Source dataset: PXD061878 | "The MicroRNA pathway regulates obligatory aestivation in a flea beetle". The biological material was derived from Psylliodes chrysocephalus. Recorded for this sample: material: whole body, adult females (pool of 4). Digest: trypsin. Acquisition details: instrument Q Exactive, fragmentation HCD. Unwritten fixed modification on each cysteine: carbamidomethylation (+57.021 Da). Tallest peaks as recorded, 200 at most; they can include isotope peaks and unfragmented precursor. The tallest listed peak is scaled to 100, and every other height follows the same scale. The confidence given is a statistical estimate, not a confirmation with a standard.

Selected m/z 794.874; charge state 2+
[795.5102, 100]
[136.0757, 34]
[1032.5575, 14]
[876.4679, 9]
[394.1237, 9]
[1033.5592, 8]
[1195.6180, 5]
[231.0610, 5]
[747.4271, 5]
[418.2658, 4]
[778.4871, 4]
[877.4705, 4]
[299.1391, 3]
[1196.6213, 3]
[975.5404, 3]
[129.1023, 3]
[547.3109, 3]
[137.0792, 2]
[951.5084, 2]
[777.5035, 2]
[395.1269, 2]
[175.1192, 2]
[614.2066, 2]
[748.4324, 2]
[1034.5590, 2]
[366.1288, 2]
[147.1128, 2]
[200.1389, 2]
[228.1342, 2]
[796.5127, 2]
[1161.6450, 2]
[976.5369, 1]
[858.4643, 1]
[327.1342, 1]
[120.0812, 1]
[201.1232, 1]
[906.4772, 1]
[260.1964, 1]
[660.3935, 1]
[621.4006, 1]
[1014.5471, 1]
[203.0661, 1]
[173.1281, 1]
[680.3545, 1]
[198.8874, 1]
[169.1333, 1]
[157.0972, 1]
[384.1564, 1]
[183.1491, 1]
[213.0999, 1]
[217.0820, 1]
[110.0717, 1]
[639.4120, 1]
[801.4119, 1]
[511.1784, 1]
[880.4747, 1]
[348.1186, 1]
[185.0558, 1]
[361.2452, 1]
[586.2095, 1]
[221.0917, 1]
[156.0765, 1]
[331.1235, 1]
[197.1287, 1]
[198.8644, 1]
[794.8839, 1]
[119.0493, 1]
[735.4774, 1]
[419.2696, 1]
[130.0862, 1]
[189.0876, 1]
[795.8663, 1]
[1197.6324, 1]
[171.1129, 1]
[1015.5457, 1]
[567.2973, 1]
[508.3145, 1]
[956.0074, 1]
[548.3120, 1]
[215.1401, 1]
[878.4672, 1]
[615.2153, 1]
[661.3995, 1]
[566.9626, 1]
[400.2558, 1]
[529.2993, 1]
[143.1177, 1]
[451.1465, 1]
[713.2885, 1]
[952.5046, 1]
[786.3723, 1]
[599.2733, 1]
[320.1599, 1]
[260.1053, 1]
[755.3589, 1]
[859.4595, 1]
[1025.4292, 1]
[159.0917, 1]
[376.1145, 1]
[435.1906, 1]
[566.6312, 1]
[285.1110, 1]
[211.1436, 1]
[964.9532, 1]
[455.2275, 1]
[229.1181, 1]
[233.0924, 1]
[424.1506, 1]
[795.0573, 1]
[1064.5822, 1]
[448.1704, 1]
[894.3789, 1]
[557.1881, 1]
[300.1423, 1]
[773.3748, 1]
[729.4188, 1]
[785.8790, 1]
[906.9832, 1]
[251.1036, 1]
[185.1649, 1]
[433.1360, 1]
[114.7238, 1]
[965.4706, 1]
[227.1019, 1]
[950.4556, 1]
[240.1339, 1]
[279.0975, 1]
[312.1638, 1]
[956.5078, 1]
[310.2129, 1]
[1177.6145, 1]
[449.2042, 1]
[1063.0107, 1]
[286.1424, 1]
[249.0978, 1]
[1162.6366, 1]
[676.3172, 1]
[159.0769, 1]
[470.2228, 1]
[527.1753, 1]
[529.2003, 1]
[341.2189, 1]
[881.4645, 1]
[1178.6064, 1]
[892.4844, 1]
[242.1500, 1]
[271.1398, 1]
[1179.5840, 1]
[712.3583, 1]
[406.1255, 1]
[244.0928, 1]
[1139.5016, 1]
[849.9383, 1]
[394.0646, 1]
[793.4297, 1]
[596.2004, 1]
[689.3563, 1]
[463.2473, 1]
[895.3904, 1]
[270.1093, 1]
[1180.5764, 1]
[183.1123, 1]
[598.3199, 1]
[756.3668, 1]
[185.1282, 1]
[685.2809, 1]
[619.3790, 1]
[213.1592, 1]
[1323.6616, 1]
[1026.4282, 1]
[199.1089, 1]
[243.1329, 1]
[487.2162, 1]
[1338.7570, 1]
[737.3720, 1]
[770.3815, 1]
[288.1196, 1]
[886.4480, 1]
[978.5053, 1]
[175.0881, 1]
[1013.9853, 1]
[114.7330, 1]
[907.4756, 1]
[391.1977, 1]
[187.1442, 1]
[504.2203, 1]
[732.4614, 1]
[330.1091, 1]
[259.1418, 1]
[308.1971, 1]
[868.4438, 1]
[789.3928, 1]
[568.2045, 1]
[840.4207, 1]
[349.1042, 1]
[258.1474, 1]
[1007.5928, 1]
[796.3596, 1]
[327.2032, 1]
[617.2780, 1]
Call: DDYYGVESLEGTLK
How sure: 99%
PTMs: none | Theoretical neutral mass: 1587.7304 Da | Intensity explained: 47% | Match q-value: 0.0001 | Protein match: Apolipophorin (PSYICH_LOCUS3168, A0A9P0CET2) | Residues: 3146-3159 | Precursor neutral mass: 1587.733 Da
Fragment assignments:
mz,ion
129.1023,y1-18
130.0862,y1-17
136.0757,immonium Y
137.0792,immonium Y isotope
147.1128,y1
157.0972,GV internal
159.0769,GT internal
173.1281,SL-28 internal
183.1123,SL-18 internal
187.1442,TL-28 internal
189.0876,ES-28 internal
197.1287,TL-18 internal
201.1232,SL internal
203.0661,a2
215.1401,TL internal
217.0820,ES internal
221.0917,YG internal
229.1181,VE internal
231.0610,b2
243.1329,LE internal
251.1036,DY-28 internal
260.1964,y2
270.1093,EGT-18 internal
279.0975,DY internal
286.1424,GVE internal
288.1196,EGT internal
299.1391,YY-28 internal
300.1423,YY-28 internal isotope
320.1599,YGV internal
327.1342,YY internal
361.2452,y3
366.1288,a3
376.1145,b3-18
384.1564,YYG internal
394.1237,b3
395.1269,b3 isotope
400.2558,y4-18
418.2658,y4
419.2696,y4 isotope
449.2042,YGVE internal
529.2993,y5-18
547.3109,y5
548.3120,y5 isotope
557.1881,b4
596.2004,b5-18
598.3199,y11^2+
614.2066,b5
615.2153,b5 isotope
660.3935,y6
661.3995,y6 isotope
729.4188,y7-18
747.4271,y7
748.4324,y7 isotope
858.4643,y8-18
876.4679,y8
877.4705,y8 isotope
878.4672,y8 2nd isotope
975.5404,y9
976.5369,y9 isotope
1014.5471,y10-18
1015.5457,y10-18 isotope
1032.5575,y10
1033.5592,y10 isotope
1034.5590,y10 2nd isotope
1177.6145,y11-18
1195.6180,y11
1196.6213,y11 isotope
1197.6324,y11 2nd isotope
Likely interfering peptide: QHQQGNQTSTNPIASIFAWTR (3+), giving y1 175.1192, y5 680.3545, y8 951.5084, y9 1064.5822, y10 1161.6450